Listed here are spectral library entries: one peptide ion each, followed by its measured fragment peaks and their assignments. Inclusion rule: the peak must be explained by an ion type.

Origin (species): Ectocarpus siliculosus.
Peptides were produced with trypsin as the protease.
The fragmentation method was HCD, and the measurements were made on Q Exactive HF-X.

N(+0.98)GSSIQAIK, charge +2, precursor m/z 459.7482
84.045 87 Imm-Q-NH3
84.082 276 Imm-K-NH3
86.097 999 Imm-L/I
88.040 222 a1
101.072 69 Imm-Q
129.103 532 y1-H2O
130.087 393 y1-NH3
145.061 393 a2
147.113 890 y1
173.056 540 b2
232.094 107 a3
242.077 118 b3-H2O
260.088 121 b3
260.197 276 y2
313.187 156 internal IQA
329.111 110 b4-H2O
329.182 70 internal SIQ
331.234 212 y3
364.720 110 y7-H2O^2
393.231 83 y8-H2O^2
400.220 139 internal SIQA
441.282 61 y4-H2O
442.267 160 y4-NH3
572.377 219 y5
659.412 297 y6
746.446 126 y7
Probability correct: 98%

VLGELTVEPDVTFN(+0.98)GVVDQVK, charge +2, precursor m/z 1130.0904
185.165 98 a2
187.071 64 internal GE
201.123 62 internal TV
213.160 116 b2
229.117 51 internal VE
270.181 69 b3
300.156 264 internal LGE
343.161 56 internal VDQ
371.230 59 a4
399.224 215 b4
413.240 127 internal LGEL
484.314 50 a5
489.267 102 y4
512.309 68 b5
588.338 128 y5
595.346 220 b6-H2O
613.358 99 b6
694.417 159 b7-H2O
712.433 50 b7
744.425 335 y7
823.455 70 b8-H2O
841.467 73 b8
859.451 100 y8
1006.523 87 y9
1107.568 160 y10
1206.639 87 y11
1321.674 72 y12
1401.690 53 y13-NH3
1418.720 999 y13
1529.757 129 y14-H2O
1547.764 380 y14
1646.835 193 y15
1747.880 170 y16
Probability correct: 99%

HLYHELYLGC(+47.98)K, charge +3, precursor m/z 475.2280
102.055 390 Imm-E
110.072 926 Imm-H
129.103 990 y1-H2O
130.087 668 y1-NH3
136.076 699 Imm-Y
143.118 102 internal LG-CO
147.113 999 y1
171.113 105 internal LG
223.156 154 a2
251.150 231 b2
276.140 308 b4^2
298.107 423 y2
340.662 761 b5^2
355.128 476 y3
396.203 141 b3-H2O
397.203 545 b6^2
414.212 165 b3
468.212 293 y4
478.737 276 b7^2
551.273 164 b4
631.270 101 y5
680.319 189 b5
793.401 146 b6
Probability correct: 90%